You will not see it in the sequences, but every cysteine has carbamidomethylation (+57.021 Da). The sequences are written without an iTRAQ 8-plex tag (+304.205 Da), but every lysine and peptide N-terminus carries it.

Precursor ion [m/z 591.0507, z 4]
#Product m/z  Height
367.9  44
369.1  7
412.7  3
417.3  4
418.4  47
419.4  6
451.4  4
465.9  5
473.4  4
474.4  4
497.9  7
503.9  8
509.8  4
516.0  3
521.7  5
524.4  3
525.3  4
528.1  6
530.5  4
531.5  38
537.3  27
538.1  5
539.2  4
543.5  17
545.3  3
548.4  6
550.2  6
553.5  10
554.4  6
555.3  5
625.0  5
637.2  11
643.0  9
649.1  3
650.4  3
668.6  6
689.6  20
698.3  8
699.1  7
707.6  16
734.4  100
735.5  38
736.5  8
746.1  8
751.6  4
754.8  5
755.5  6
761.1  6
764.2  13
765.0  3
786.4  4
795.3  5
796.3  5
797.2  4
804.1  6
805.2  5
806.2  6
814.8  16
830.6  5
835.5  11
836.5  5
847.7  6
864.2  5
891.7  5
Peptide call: LYSSSDDVIELTPSNFNR
Assignment confidence: near certain, 99%
Mods: only the fixed ones; Monoisotopic mass: 2360.1803 Da; Matched intensity: 50%; Protein match: Protein disulfide-isomerase A6 (Pdia6, Q63081); Neutral mass: 2360.174 Da; Specificity: one end was not made by the enzyme; Order not fixed by the main ion series: Y2-S3, S5-I9, P13-R18
Peak labels: 367.9: y(6)^2+; 418.4: b(1); 553.5: a(2); 643.0: b(9)^2+; 668.6: b(3); 698.3: b(10)-H2O^2+; 707.6: b(10)^2+; 734.4: y(6); 735.5: y(6) M+1; 755.5: b(4); 764.2: b(11)^2+; 814.8: b(12)^2+; 835.5: y(7); 836.5: y(7) M+1

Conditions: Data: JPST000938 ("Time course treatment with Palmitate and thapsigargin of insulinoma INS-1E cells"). Sampled organism(s): Rattus rattus. Enzymatic digestion was performed using trypsin. Fragmentation was carried out by CID, with LTQ Orbitrap Velos as the instrument. Fragments were measured at unit resolution, so match them within 0.5 m/z.